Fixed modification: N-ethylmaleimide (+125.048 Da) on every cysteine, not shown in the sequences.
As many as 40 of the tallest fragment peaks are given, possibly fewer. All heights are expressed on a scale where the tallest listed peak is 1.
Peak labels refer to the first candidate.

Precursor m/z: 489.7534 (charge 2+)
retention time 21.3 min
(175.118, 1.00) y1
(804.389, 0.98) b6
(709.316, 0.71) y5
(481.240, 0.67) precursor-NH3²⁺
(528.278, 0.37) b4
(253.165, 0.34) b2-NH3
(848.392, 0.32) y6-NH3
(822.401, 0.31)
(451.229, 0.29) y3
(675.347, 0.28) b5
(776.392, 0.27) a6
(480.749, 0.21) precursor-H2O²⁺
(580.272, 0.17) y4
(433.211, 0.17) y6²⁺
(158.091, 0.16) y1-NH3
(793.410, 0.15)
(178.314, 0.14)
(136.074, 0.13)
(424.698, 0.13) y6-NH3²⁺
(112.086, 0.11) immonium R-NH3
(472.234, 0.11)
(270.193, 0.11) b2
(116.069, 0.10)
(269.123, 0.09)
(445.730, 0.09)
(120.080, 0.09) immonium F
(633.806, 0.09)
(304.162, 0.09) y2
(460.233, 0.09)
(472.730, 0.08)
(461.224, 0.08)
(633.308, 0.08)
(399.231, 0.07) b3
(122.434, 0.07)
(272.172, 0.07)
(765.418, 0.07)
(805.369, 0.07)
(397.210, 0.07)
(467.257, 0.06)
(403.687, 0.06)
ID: IREEFER (98%)
Modified residues: none; Monoisotopic mass: 977.4930 Da; Bond coverage: 6 of 6; Measured neutral mass: 977.492 Da; Residues the ladder does not order: none

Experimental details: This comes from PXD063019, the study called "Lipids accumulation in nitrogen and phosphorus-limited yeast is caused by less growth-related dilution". Species in the dataset: Yarrowia lipolytica and Rhodotorula toruloides. Experimental condition: strain: IFO0880; material: cells; method: label-free data-dependent acquisition, Orbitrap Fusion Lumos. Proteins were subjected to digestion with trypsin. These are HCD spectra.